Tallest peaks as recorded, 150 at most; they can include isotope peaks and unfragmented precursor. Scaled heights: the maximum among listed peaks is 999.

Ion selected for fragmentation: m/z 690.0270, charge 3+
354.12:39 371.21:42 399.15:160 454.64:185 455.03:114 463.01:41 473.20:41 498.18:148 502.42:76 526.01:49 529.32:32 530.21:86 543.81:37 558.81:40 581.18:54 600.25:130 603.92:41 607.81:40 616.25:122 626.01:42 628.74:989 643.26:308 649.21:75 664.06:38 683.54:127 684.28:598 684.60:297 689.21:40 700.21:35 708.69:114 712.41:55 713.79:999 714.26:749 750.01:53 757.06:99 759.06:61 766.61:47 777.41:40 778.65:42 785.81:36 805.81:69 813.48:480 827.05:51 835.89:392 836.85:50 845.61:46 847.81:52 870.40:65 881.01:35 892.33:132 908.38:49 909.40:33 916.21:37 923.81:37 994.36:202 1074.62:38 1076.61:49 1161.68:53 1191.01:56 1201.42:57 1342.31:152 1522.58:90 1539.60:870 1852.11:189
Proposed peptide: GDLIMLGIGGFSPLNGFMTK (99%)
Modified residues: none
Molecular formula: C94H150N22O26S2
Theoretical neutral mass: 2067.0533 Da
Precursor error: +2.8 ppm
Share of listed intensity explained: 55%
Bonds covered: 10 of 19
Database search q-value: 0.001
Protein: sulfate adenylyltransferase (sat2, K0NRF4)
Precursor neutral mass: 2067.059 Da
Order not fixed by the main ion series: G1-L3, G10-F11, P13-F17, M18-K20
Assigned peaks: y8^2+ = 454.64, y9 = 994.36, y9^2+ = 498.18, y11^2+ = 600.25, y12^2+ = 628.74, y14^2+ = 713.79, y16^2+ = 835.89, y17^2+ = 892.33, b4 = 399.15, b5 = 530.21, b6 = 643.26, b7 = 700.21, b8 = 813.48, b9 = 870.40, b11 = 1074.62, b12 = 1161.68, b12^2+ = 581.18, b17^2+ = 845.61, b10-H2O^2+ = 455.03, a4 = 371.21, prec-H2O^3+ = 684.28

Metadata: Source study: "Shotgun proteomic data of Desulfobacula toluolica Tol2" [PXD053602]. The sample analysed here came from Desulfobacula toluolica Tol2. Recorded for this sample: strain: Tol2; material: cells. The digesting enzyme was trypsin. What were the spectra measured on? Bruker Daltonics amaZon series. The fragment scans are low resolution (about ±0.5 m/z).